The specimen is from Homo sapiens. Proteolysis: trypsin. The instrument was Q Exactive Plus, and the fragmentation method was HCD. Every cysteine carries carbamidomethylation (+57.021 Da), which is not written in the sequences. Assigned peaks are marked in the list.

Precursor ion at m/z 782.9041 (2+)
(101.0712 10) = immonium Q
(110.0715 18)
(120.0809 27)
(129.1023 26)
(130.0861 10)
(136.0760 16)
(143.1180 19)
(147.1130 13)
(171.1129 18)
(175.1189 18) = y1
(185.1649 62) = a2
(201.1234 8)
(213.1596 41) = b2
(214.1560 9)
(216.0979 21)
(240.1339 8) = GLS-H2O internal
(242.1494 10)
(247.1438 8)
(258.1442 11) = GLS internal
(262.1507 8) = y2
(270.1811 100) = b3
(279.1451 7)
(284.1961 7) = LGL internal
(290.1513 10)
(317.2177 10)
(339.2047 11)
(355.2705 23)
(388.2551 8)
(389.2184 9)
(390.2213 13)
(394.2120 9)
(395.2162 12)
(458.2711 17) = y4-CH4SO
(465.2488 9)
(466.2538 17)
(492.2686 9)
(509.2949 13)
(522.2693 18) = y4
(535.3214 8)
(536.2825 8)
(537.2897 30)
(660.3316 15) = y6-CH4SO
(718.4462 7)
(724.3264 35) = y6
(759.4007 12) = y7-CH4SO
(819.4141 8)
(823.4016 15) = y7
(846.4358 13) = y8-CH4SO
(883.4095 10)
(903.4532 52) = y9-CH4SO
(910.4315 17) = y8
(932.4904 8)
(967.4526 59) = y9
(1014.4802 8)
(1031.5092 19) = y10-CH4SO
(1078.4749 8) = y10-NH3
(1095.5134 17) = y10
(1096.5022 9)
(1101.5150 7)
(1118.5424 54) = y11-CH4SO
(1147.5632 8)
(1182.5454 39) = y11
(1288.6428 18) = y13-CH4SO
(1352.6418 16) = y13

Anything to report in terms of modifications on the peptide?
Yes - oxidation on M12.

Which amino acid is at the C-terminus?
Arginine, symbol R.

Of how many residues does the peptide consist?
A total of 15 residues.

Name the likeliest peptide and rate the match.
VLGLSQGSVSDM(+15.99)LSR, almost certain

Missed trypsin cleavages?
No.

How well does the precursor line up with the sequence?
The error is +0.6 ppm, given a calculated m/z of 782.9036.